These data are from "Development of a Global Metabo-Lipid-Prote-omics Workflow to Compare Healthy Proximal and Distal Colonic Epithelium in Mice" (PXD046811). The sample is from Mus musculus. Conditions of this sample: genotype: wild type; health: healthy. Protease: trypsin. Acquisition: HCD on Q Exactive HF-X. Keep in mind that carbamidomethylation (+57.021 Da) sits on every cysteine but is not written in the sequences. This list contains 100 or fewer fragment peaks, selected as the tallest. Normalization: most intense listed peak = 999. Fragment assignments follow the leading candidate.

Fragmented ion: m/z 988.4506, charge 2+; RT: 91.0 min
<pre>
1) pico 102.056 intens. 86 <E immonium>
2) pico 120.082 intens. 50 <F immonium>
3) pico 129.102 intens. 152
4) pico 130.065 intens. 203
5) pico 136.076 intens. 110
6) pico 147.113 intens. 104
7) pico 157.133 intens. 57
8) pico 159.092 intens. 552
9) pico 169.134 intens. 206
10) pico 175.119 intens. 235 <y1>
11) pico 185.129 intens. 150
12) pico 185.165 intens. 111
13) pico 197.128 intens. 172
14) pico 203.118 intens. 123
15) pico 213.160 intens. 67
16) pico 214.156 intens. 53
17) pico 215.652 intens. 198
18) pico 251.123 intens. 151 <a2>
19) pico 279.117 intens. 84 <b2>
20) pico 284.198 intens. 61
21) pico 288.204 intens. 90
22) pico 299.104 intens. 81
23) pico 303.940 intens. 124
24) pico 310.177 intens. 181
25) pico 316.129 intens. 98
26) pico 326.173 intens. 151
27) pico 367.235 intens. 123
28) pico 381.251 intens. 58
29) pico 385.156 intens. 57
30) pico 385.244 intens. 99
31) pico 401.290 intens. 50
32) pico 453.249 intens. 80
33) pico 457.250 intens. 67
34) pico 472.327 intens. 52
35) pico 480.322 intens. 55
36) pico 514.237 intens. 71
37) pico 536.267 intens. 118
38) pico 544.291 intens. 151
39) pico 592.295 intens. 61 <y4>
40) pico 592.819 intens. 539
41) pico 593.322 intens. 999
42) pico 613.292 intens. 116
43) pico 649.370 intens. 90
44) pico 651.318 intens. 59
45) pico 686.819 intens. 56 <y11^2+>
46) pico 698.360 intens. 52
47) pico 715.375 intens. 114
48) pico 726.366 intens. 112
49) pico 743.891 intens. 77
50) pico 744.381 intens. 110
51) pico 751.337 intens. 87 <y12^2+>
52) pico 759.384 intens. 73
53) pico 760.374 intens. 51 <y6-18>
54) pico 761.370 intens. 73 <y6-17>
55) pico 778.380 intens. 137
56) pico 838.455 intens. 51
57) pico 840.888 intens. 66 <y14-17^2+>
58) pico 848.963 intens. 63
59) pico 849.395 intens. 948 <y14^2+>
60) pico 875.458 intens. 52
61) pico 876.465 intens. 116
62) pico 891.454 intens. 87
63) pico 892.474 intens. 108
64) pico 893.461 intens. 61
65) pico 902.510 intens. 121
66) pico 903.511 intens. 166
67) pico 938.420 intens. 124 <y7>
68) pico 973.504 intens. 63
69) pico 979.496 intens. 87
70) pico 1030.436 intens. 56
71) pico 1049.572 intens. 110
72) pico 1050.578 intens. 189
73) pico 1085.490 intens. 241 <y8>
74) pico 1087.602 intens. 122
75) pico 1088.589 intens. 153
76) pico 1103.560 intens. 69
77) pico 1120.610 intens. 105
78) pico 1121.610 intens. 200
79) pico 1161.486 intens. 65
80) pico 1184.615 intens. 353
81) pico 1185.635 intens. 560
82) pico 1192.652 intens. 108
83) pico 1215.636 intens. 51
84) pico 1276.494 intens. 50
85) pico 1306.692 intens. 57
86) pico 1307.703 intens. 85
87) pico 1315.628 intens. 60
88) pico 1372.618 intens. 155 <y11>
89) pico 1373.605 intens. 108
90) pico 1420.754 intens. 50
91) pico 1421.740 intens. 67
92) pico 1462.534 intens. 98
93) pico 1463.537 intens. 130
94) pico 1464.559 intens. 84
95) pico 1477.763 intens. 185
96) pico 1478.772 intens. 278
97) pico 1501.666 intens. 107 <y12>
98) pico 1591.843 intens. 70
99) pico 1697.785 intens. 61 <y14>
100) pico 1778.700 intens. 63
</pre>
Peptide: FMPVEGMVFCSVECKR (prob. 99%)
Mods: only the fixed ones
Chemical formula: C85H134N22O24S4
Calculated monoisotopic mass: 1974.8824 Da
Mass error: +2.1 ppm
Intensity explained: 19%
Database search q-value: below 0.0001
Protein match: Testin (Tes, P47226)
Measured neutral mass: 1974.887 Da
Likely co-fragmented peptide: ALVTLGNNAAFSTNQAIIR (2+, m/z 987.54): b2 185.129, b3 284.198, y2 288.204, b4 385.244, y3 401.290, y4 472.327, y8 902.510, y9 1049.572, y10 1120.610